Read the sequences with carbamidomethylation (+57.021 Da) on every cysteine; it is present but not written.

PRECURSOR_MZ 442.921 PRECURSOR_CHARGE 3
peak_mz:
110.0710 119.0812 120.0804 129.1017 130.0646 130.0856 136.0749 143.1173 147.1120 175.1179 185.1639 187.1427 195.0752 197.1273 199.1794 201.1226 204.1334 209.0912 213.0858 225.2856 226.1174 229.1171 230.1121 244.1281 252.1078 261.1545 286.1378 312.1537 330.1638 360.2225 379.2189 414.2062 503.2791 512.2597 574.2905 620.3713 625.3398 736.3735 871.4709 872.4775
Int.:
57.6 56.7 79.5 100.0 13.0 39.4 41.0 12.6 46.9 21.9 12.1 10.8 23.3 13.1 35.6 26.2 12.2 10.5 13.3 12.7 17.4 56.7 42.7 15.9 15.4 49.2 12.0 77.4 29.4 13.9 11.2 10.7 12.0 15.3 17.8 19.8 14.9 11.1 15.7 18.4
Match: TQLINHFLVNK
Estimated confidence: high, 99%
Modifications: none
Formula: C61H99N17O16
Bond coverage: 7 of 10
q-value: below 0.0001
Order taken from the database: T1-Q2, F7-L8
Annotation: 110.0710 imm(H) | 120.0804 imm(F) | 129.1017 y1-H2O | 130.0856 y1-NH3 | 147.1120 y1 | 213.0858 b2-NH3 | 230.1121 b2 | 244.1281 y2-NH3 | 261.1545 y2 | 360.2225 y3 | 379.2189 y6^2 | 512.2597 internal-INHF | 620.3713 y5 | 871.4709 y7

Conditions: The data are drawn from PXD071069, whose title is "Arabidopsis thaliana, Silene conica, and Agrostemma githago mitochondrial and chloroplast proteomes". Sample details: organism: Arabidopsis thaliana; strain: Col-0; material: purified chloroplasts from rosette leaves; time: about 9 weeks after sowing; medium: potting mix, short day (10 h light); extract: PreOmics iST lysis, S-trap tryptic digest. Enzymatic digestion was performed using trypsin. The instrument in this experiment was Q Exactive HF; ions were fragmented by HCD.